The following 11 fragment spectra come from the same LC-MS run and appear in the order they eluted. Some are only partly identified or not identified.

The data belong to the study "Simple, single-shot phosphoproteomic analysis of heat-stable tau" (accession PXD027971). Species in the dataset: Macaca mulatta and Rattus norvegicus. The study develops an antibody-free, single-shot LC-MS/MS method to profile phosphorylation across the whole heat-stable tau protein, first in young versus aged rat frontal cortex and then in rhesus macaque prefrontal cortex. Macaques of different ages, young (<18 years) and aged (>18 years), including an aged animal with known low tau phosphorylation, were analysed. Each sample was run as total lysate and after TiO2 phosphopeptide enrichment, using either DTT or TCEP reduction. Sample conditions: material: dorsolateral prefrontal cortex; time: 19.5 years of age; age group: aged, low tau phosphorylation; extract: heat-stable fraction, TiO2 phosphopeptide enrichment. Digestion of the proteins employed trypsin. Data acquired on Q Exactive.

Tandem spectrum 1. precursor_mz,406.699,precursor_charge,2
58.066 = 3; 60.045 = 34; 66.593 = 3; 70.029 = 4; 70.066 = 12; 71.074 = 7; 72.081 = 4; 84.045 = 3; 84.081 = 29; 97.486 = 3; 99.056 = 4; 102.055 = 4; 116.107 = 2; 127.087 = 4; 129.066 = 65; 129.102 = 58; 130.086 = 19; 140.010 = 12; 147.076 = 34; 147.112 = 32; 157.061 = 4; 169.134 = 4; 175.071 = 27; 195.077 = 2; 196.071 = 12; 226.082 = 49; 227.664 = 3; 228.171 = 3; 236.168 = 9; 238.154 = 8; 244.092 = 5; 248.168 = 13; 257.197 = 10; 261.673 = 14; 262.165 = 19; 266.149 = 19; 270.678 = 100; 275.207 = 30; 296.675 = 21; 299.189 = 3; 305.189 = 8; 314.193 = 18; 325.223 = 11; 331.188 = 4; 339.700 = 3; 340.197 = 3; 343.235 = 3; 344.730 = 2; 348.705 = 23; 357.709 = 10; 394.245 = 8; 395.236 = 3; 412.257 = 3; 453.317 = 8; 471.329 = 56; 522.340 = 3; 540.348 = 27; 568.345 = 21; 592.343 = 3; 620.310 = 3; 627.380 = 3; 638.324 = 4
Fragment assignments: none
Ranking: no confident match

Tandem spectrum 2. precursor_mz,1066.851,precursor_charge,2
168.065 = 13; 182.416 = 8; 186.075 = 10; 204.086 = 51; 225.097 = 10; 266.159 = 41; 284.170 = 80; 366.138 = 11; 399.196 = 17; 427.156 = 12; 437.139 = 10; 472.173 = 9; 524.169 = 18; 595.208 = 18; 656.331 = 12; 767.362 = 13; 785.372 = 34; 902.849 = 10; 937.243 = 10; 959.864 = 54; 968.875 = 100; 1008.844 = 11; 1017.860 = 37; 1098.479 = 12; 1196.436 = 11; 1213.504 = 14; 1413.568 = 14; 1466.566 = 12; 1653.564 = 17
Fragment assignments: 284.170: y(2) +HK, 399.196: y(3) +D, 656.331: y(5) +KE, 785.372: y(6) +E, 1196.436: y(9) +S[+79.9663]ED, 937.243: b(8), 266.159: y(2)-H2O, 767.362: y(6)-H2O, 1413.568: y(12)-H3PO4, 437.139: b(4)-H2O, 524.169: b(5)-H3PO4, 595.208: b(6)-H3PO4, 1017.860: p-H3PO4^2, 225.097: internal SH
Ranking:
* DDSHS[+79.9663]AEDS[+79.9663]EDEKEDHK: uncertain, 55%
* DDS[+79.9663]HSAEDS[+79.9663]EDEKEDHK: uncertain, 45%
The fragments leave the site open.

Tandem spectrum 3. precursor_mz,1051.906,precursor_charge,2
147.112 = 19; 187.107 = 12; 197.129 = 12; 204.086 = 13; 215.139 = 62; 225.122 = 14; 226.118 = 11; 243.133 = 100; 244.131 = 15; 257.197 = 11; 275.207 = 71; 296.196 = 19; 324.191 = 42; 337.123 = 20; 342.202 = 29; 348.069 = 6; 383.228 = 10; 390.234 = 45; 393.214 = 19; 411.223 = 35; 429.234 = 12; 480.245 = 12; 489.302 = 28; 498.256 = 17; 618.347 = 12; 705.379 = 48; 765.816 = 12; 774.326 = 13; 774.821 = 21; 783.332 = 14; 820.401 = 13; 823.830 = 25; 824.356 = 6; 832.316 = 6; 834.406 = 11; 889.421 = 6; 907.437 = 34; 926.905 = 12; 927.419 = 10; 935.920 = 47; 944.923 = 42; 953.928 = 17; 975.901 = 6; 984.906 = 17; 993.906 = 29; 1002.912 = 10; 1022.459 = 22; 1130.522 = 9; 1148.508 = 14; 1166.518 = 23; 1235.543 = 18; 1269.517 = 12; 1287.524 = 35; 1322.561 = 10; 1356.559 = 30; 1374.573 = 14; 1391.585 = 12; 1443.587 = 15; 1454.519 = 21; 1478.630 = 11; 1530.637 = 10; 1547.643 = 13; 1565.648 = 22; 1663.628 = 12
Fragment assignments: 147.112: y(1) +K, 275.207: y(2) +K, 390.234: y(3) +D, 489.302: y(4) +V, 618.347: y(5) +E, 705.379: y(6) +S, 820.401: y(7) +D, 907.437: y(8) +S, 1022.459: y(9) +D, 1166.518: y(11) +GS, 243.133: b(2) +EL, 342.202: b(3) +V, 429.234: b(4) +S, 257.197: y(2)-H2O, 889.421: y(8)-H2O, 1148.508: y(11)-H2O, 1235.543: y(12)-H3PO4, 1322.561: y(13)-H3PO4, 1663.628: y(16)-H3PO4, 832.316: y(16)-H3PO4^2, 225.122: b(2)-H2O, 324.191: b(3)-H2O, 411.223: b(4)-H2O, 498.256: b(5)-H3PO4, 215.139: a(2), 1002.912: p-H3PO4^2, 187.107: internal VS, 244.131: internal DK
Ranking:
* ELVSS[+79.9663]SSS[+79.9663]GSDSDSEVDKK: uncertain, 45%
* ELVSSS[+79.9663]SS[+79.9663]GSDSDSEVDKK: outside chance, 20%
* ELVSS[+79.9663]SSSGS[+79.9663]DSDSEVDKK: outside chance, 5%
The fragments leave the site open.

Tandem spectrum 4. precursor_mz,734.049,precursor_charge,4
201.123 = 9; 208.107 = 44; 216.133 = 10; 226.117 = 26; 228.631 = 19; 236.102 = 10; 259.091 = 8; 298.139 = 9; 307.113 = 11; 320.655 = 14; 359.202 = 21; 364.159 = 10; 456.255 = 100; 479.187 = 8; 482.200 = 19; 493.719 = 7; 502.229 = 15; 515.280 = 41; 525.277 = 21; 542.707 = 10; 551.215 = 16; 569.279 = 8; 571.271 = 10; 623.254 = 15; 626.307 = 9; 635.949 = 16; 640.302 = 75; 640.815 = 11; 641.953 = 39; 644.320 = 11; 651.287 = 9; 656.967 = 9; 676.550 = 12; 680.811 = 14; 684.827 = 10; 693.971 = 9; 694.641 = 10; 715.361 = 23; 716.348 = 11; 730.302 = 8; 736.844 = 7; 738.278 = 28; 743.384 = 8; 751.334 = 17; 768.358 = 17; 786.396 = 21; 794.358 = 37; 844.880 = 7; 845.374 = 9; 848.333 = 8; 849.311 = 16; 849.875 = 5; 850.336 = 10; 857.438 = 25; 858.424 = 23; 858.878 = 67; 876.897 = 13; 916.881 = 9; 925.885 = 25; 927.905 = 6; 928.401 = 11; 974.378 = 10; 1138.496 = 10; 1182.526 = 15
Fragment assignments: 359.202: y(3) +PSR, 456.255: y(4) +P, 228.631: y(4)^2, 623.254: y(5) +S[+79.9663], 738.278: y(6) +D, 482.200: y(8)^2 +PQ, 515.280: b(5), 644.320: b(6) +E, 743.384: b(7) +V, 858.424: b(8) +D, 736.844: b(13)^2, 794.358: b(14)^2 +D, 858.878: b(15)^2 +E, 525.277: y(5)-H3PO4, 640.302: y(6)-H3PO4, 320.655: y(6)-H3PO4^2, 768.358: y(7)-H3PO4, 848.333: y(7)-H2O, 849.311: y(7)-NH3, 626.307: b(6)-H2O, 849.875: b(15)-H2O^2, 216.133: internal SK, 226.117: internal PQ, 259.091: internal EE
Ranking:
* LGSKEEVDEDRDVDESS[+79.9663]PQDS[+79.9663]PPSR: uncertain, 60%
* LGSKEEVDEDRDVDES[+79.9663]SPQDS[+79.9663]PPSR: uncertain, 40%
The fragments leave the site open.

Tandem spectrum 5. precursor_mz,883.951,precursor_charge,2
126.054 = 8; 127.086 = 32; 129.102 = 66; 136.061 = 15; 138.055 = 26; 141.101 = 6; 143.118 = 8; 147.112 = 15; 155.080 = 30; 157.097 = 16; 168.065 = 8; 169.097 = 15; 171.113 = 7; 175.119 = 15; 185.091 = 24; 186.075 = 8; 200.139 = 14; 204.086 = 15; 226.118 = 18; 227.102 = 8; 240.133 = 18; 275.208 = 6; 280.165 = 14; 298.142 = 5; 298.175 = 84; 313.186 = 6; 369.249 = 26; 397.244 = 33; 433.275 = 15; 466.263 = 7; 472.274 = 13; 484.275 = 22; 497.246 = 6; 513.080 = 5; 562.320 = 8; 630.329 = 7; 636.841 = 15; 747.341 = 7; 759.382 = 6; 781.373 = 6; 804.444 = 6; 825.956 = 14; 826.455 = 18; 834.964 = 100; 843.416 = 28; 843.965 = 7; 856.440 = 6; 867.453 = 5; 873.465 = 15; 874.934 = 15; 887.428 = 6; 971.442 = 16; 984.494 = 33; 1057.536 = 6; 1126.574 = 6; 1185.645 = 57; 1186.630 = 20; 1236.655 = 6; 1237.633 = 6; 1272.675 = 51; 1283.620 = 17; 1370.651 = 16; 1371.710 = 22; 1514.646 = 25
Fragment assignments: 147.112: y(1) +K, 275.208: y(2) +K, 433.275: y(4) +GT, 562.320: y(5) +E, 804.444: y(7) +LE, 971.442: y(8) +S[+79.9663], 1283.620: y(11) +PSK, 1370.651: y(12) +S, 185.091: b(2) +SP, 298.175: b(3) +L, 397.244: b(4) +V, 484.275: b(5) +S, 129.102: y(1)-H2O, 873.465: y(8)-H3PO4, 1185.645: y(11)-H3PO4, 1272.675: y(12)-H3PO4, 636.841: y(12)-H3PO4^2, 280.165: b(3)-H2O, 466.263: b(5)-H2O, 157.097: a(2), 369.249: a(4), 834.964: p-H3PO4^2, 874.934: p-H2O^2, 313.186: internal PSK
Ranking:
* SPLVSPSKS[+79.9663]LEEGTKK: secure, 99%
Formula: C73H128N19O29P
Calculated monoisotopic mass: 1765.8863 Da
Explained intensity: 56%
Taxon: Macaca mulatta

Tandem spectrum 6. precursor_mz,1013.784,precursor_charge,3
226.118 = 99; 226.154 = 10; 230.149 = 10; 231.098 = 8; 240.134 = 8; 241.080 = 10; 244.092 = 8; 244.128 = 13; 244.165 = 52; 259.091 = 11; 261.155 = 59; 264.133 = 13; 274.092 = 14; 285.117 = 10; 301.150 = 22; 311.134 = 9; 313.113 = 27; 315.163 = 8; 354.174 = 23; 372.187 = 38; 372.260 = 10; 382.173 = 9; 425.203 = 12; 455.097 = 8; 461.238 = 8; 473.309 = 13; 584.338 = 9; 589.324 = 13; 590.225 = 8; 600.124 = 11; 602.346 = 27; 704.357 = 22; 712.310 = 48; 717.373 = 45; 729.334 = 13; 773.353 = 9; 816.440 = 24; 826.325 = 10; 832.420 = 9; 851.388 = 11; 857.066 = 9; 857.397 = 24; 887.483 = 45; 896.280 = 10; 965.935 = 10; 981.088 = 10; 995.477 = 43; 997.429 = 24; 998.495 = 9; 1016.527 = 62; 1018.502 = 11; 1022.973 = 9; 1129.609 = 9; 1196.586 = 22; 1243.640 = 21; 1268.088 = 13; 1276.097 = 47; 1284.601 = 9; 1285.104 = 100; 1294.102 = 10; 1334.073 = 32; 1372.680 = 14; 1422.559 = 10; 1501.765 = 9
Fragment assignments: none
Ranking: no reliable match

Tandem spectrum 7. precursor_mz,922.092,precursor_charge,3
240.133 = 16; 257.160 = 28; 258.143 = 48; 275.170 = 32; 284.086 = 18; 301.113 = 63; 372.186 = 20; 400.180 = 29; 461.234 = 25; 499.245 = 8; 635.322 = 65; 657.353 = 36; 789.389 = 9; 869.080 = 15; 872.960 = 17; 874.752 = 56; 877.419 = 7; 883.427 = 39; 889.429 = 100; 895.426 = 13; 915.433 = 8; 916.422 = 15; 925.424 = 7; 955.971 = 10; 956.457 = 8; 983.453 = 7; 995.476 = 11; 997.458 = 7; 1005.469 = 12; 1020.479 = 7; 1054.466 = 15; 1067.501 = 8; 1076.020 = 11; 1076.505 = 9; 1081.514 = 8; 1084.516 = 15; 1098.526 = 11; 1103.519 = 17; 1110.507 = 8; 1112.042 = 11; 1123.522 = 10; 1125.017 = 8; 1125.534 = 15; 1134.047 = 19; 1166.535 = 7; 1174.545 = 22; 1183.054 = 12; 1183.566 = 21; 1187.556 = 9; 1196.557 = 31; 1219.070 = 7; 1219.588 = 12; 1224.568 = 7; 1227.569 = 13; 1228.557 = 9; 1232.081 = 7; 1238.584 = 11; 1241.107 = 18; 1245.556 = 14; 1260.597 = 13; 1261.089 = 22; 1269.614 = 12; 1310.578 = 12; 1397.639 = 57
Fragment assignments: 275.170: y(2) +QK, 461.234: y(4) +GE, 657.353: y(6) +PV, 915.433: y(8) +EE, 635.322: y(11)^2 +PTR, 301.113: b(3) +GQD, 400.180: b(4) +V, 499.245: b(5) +V, 1098.526: b(9), 1227.569: b(10) +E, 1245.556: b(21)^2, 257.160: y(2)-H2O, 258.143: y(2)-NH3, 955.971: y(16)-H3PO4^2, 1020.479: y(17)-H3PO4^2, 1084.516: y(18)-H3PO4^2, 1134.047: y(19)-H3PO4^2, 1241.107: y(21)-H3PO4^2, 284.086: b(3)-NH3, 1081.514: b(9)-NH3, 1397.639: b(12)-H3PO4, 1005.469: b(17)-H3PO4^2, 1103.519: b(19)-H3PO4^2, 1196.557: b(21)-H3PO4^2, 1260.597: b(22)-H3PO4^2, 372.186: a(4), 889.429: p-H3PO4^3, 1261.089: b(22)-H3PO4^2+i
Ranking:
* GQDVVQEWRETS[+79.9663]PTREEPVGEQK: favoured, 80%
* GQDVVQEWRET[+79.9663]SPTREEPVGEQK: outside chance, 20%
The fragments leave the site open.

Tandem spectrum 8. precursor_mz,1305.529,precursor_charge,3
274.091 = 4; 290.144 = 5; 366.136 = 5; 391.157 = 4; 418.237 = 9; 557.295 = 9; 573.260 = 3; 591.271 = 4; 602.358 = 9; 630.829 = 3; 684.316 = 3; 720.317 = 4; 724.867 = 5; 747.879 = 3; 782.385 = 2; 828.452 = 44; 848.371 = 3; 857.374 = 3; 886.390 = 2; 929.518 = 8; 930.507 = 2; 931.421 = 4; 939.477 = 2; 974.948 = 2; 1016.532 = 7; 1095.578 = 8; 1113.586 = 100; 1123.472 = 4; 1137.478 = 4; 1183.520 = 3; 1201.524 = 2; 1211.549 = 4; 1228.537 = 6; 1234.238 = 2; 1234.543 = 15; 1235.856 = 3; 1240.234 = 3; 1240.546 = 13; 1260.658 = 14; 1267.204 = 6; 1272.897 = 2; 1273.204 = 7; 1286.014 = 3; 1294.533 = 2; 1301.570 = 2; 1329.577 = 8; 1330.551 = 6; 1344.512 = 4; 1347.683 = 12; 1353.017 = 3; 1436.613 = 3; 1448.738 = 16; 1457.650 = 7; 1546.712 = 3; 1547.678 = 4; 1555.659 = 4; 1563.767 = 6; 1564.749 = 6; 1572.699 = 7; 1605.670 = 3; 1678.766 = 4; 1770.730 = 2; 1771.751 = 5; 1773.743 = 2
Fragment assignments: 290.144: y(2) +DR, 418.237: y(3) +K, 602.358: y(5) +AI, 828.452: y(7) +PE, 929.518: y(8) +T, 1016.532: y(9) +S, 1113.586: y(10) +P, 557.295: y(10)^2, 1260.658: y(11) +F, 630.829: y(11)^2, 1347.683: y(12) +S, 1448.738: y(13) +T, 724.867: y(13)^2, 1563.767: y(14) +D, 782.385: y(14)^2, 1678.766: y(15) +D, 391.157: b(4), 591.271: b(6) +SL, 720.317: b(7) +E, 848.371: b(8) +Q, 1329.577: b(12), 1457.650: b(13) +K, 1572.699: b(14) +D, 1095.578: y(10)-H2O, 1546.712: y(14)-NH3, 974.948: y(18)-H3PO4^2, 573.260: b(6)-H2O, 931.421: b(9)-H2O, 1183.520: b(11)-NH3, 1555.659: b(14)-NH3, 1770.730: b(16)-H3PO4, 1301.570: a(12), 1272.897: p-H3PO4^3
Ranking:
* GFADSLEQTNHEKDS[+79.9663]ESS[+79.9663]NDDTSFPSTPEAIKDR: outside chance, 35%
* GFADSLEQTNHEKDS[+79.9663]ES[+79.9663]SNDDTSFPSTPEAIKDR: outside chance, 25%
* GFADSLEQTNHEKDSES[+79.9663]S[+79.9663]NDDTSFPSTPEAIKDR: outside chance, 20%
The fragments leave the site open.

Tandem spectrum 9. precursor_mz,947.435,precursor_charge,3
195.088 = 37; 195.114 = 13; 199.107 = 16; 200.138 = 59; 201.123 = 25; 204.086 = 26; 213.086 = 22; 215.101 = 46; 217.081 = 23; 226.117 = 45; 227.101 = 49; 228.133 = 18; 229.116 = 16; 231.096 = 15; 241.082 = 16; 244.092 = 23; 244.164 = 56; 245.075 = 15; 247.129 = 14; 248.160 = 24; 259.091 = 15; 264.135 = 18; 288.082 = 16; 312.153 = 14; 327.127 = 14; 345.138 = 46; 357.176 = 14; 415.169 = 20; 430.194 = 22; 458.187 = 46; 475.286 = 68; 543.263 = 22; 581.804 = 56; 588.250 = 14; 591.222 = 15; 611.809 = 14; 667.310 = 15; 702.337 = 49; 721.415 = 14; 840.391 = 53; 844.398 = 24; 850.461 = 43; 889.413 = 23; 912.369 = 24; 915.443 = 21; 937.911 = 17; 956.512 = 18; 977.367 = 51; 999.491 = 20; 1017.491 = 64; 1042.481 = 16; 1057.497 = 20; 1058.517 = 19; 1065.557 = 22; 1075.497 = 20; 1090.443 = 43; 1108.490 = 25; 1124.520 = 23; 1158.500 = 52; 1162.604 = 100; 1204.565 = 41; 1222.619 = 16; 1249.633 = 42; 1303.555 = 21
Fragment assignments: none
Ranking: unassigned

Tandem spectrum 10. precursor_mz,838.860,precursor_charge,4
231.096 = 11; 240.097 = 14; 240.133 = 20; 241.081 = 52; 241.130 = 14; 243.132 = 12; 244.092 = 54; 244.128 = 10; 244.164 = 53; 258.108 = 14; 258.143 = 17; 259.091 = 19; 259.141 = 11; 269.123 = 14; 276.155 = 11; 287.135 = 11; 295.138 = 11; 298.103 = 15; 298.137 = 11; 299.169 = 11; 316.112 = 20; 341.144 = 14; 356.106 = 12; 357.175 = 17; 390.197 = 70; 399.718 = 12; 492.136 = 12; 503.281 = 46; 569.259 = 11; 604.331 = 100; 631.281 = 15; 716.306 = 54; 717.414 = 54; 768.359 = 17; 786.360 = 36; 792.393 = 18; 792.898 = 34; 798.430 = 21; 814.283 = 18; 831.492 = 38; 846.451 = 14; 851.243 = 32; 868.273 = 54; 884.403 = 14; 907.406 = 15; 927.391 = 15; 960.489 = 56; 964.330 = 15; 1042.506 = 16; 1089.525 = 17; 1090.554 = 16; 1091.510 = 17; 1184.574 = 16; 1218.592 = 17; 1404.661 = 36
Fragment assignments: none
Ranking: unassigned

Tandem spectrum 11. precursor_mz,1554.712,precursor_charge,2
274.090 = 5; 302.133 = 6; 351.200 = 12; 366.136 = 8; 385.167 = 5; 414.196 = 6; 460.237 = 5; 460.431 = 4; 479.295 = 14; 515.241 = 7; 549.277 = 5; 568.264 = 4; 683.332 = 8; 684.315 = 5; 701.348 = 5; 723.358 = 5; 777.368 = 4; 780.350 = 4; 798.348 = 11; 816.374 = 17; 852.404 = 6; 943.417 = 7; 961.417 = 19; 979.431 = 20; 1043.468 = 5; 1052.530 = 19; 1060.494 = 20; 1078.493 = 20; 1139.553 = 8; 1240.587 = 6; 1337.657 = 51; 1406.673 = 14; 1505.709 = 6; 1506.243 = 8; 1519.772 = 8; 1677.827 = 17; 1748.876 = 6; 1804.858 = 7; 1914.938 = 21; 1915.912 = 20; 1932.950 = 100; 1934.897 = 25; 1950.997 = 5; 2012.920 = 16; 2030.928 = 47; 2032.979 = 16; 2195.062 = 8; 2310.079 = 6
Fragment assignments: 351.200: y(3) +GFK, 479.295: y(4) +K, 723.358: y(6) +ED, 852.404: y(7) +E, 1052.530: y(9) +SL, 1139.553: y(10) +S, 1240.587: y(11) +T, 1337.657: y(12) +P, 2030.928: y(19), 302.133: b(3) +TEA, 701.348: b(7), 816.374: b(8) +D, 979.431: b(9) +Y, 1078.493: b(10) +V, 1406.673: y(13)-H3PO4, 1519.772: y(14)-H3PO4, 1677.827: y(16)-H3PO4, 1748.876: y(17)-H3PO4, 1932.950: y(19)-H3PO4, 2012.920: y(19)-H2O, 2195.062: y(21)-H3PO4, 2310.079: y(22)-H3PO4, 385.167: b(4)-H2O, 683.332: b(7)-H2O, 684.315: b(7)-NH3, 798.348: b(8)-H2O, 961.417: b(9)-H2O, 1060.494: b(10)-H2O, 1505.709: p-H3PO4^2, 414.196: internal QGLD
Ranking:
* TEATQGLDYVPSAGTIS[+79.9663]PTSSLEEDKGFK: secure, 98%
Formula: C131H207N32O53P
Calculated monoisotopic mass: 3107.4224 Da
Explained intensity: 75%